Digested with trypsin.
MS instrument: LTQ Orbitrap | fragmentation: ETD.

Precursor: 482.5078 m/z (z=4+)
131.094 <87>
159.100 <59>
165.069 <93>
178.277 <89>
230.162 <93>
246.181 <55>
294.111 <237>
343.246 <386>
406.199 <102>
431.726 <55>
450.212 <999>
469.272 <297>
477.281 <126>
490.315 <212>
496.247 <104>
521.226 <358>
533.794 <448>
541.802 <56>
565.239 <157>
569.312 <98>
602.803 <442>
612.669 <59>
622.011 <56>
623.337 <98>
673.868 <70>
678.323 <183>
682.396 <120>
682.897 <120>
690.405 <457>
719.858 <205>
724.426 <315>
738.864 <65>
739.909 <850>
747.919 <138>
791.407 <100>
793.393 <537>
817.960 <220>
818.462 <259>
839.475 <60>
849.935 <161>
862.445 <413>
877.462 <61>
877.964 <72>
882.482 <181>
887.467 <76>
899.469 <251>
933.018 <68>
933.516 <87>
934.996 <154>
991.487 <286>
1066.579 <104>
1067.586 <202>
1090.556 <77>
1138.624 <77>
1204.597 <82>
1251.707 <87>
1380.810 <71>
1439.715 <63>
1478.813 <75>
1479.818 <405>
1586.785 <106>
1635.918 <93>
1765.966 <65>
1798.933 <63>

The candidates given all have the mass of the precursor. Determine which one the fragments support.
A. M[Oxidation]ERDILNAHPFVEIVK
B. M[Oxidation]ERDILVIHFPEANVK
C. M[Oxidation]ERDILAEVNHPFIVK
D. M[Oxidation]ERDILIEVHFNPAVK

Select C (M[Oxidation]ERDILAEVNHPFIVK).

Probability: 99%
Marked peaks:
* 131.094 = z1
* 165.069 = c1
* 230.162 = z2
* 246.181 = y2
* 294.111 = c2
* 343.246 = z3
* 431.726 = c7++
* 450.212 = c3
* 469.272 = z8++
* 490.315 = z4
* 496.247 = c8++
* 533.794 = z9++
* 565.239 = c4
* 569.312 = z10++
* 602.803 = c10++
* 678.323 = c5
* 682.396 = z12++
* 682.897 = z12++ isotope
* 719.858 = c12++
* 724.426 = z6
* 739.909 = z13++
* 791.407 = c6
* 793.393 = c13++
* 817.960 = z14++
* 818.462 = z14++ isotope
* 839.475 = z7+H
* 849.935 = c14++
* 862.445 = c7
* 882.482 = z15++
* 899.469 = c15++
* 991.487 = c8
* 1066.579 = z9
* 1067.586 = z9+H
* 1090.556 = c9
* 1138.624 = z10+H
* 1204.597 = c10
* 1251.707 = z11+H
* 1478.813 = z13
* 1479.818 = z13+H
* 1635.918 = z14+H